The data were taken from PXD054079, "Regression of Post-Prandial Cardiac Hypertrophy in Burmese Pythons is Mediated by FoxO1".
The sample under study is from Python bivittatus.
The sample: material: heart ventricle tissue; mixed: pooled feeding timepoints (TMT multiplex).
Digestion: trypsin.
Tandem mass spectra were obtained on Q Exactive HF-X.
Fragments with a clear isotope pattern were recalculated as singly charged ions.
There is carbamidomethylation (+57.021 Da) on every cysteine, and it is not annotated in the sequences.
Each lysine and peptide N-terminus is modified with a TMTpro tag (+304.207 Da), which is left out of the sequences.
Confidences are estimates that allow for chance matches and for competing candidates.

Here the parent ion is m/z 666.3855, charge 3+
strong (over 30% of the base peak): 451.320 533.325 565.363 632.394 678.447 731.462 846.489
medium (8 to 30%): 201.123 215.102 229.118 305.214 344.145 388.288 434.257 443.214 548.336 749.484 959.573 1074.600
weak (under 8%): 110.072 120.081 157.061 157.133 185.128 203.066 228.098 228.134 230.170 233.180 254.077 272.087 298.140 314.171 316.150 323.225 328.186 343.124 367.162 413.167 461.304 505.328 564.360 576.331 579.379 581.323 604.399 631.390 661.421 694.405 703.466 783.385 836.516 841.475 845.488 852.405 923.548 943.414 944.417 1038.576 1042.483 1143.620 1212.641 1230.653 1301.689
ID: EVVVDLDSSALNK
Assignment confidence: confident, 99%
PTMs: only the fixed ones; Monoisotopic mass: 1996.1338 Da; Precursor error: +0.5 ppm; Explained intensity: 87%; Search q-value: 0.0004; Observed mass: 1996.135 Da; Stretches of unproven order: none
Labelled peaks: {"846.489": "b5", "632.394": "b3", "565.363": "y2", "731.462": "b4", "533.325": "b2", "451.320": "y1", "678.447": "y3", "215.102": "int(VD)", "229.118": "int(DL)", "344.145": "int(DLD)", "959.573": "b6", "305.214": "intact tag", "201.123": "int(DL-CO)", "434.257": "b1", "749.484": "y4", "443.214": "int(VDLD)", "1074.600": "b7", "548.336": "y2-NH3", "314.171": "int(VVD)", "836.516": "y5", "157.133": "int(AL-CO)", "661.421": "y3-NH3", "576.331": "y8^2+", "298.140": "int(LDS-H2O)", "203.066": "int(DS)", "1230.653": "b9-H2O", "604.399": "a3", "923.548": "y6", "1143.620": "b8-H2O", "1301.689": "b10-H2O", "505.328": "a2", "703.466": "a4", "328.186": "int(VDL)", "1038.576": "y7", "316.150": "int(LDS)", "185.128": "int(AL)", "228.134": "int(LN)"}